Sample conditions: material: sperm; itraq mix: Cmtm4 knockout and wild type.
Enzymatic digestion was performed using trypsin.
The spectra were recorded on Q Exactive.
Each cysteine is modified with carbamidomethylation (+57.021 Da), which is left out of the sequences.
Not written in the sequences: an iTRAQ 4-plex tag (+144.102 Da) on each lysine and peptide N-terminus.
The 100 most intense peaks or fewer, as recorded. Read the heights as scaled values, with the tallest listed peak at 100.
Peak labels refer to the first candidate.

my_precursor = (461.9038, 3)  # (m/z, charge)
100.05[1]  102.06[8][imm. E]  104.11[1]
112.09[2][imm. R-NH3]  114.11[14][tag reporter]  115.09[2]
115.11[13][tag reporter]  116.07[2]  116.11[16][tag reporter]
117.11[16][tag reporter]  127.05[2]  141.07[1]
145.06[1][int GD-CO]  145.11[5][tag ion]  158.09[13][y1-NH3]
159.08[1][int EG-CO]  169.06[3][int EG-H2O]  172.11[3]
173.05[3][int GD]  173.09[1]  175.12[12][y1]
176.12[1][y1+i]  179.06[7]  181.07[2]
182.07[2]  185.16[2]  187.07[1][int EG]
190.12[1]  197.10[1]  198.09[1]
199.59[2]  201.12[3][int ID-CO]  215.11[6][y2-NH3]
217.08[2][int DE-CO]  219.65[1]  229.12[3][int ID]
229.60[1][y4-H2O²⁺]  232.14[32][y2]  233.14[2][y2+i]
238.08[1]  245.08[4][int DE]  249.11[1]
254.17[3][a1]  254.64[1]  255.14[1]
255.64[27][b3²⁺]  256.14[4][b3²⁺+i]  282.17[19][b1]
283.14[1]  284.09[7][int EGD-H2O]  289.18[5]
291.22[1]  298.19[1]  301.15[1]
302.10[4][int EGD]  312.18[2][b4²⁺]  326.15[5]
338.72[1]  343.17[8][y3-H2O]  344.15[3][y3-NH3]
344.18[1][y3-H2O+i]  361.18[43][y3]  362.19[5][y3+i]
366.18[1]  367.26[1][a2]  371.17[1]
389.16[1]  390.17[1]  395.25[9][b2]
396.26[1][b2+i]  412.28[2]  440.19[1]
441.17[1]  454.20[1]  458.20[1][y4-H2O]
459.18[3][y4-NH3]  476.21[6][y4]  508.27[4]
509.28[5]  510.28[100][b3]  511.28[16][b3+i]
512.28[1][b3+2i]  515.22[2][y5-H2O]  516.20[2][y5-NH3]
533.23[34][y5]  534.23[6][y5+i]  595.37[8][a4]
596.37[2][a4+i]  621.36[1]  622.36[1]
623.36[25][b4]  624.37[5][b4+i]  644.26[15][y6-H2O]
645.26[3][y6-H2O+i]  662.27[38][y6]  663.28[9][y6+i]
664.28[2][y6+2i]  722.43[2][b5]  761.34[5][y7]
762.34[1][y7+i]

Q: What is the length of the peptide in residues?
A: It has 11 residues.

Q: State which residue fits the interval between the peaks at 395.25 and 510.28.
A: The two peaks differ by 115.03; this matches aspartate (D), residue mass 115.03.

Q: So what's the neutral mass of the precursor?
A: Evaluating 3 × (m/z − 1.00728) gives 1382.690 Da.

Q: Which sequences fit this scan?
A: HIDLVEGDEGR (99%)

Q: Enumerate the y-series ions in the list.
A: y1, y2, y3, y4, y5, y6 and y7.

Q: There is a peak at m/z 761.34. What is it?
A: The peak at m/z 761.34 belongs to y7, i.e. the last 7 residues (VEGDEGR), charge 1+.

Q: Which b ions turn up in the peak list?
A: b1, b2, b3, b4 and b5.